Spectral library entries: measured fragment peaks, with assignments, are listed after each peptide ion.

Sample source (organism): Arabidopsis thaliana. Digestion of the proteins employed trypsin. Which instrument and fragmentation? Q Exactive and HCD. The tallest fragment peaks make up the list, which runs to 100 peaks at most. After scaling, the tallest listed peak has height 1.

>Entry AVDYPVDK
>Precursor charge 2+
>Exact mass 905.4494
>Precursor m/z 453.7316
peak_mz,rel_int,label
143.118,1.00,a2
458.261,0.58,y4
262.140,0.32,y2
312.155,0.29,internal PVD
171.113,0.25,b2
621.324,0.22,y5
736.351,0.20,y6
129.102,0.13,y1-H2O
169.134,0.11,internal PV-CO
175.119,0.10,
376.149,0.09,internal DYP
229.129,0.09,
251.102,0.08,internal DY-CO
147.113,0.08,y1
577.311,0.07,
286.140,0.07,b3
279.097,0.07,internal DY
136.075,0.07,imm(Y)
130.086,0.06,y1-NH3
197.128,0.06,internal PV
244.129,0.06,y2-H2O
120.081,0.06,
440.255,0.05,y4-H2O
424.725,0.04,
357.225,0.04,
226.119,0.04,
475.218,0.04,internal VDYP
361.210,0.04,y3
130.049,0.04,
387.869,0.02,
261.123,0.02,internal YP
330.168,0.02,
215.102,0.02,internal VD
603.314,0.02,y5-H2O
261.973,0.02,
402.250,0.02,
835.424,0.02,y7
146.060,0.02,
280.877,0.01,
359.869,0.01,
299.887,0.01,
253.166,0.01,
297.155,0.01,
185.140,0.01,
158.093,0.01,
346.181,0.01,
240.911,0.01,
145.061,0.01,
END
Chance of being right: 99%

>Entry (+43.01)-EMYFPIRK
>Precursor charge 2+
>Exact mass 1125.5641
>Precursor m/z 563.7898
peak_mz,rel_int,label
173.056,1.00,b1
513.351,0.96,y4
175.119,0.84,
120.081,0.84,imm(F)
660.414,0.52,y5
305.161,0.49,
136.076,0.40,imm(Y)
304.097,0.39,b2
823.482,0.32,y6
385.257,0.28,
158.092,0.27,
129.102,0.24,y1-H2O
695.387,0.22,
145.061,0.22,a1
532.324,0.20,
159.091,0.19,
143.117,0.18,
787.394,0.10,
159.076,0.09,
130.065,0.09,
185.092,0.08,
243.652,0.08,
346.082,0.08,
190.098,0.07,
672.371,0.07,
262.153,0.07,
955.525,0.07,
367.245,0.07,internal PIR
267.116,0.06,internal MY-CO
167.083,0.06,
295.110,0.06,internal MY
467.159,0.06,b3
287.069,0.06,
187.071,0.05,
185.164,0.05,
END
Chance of being right: 90%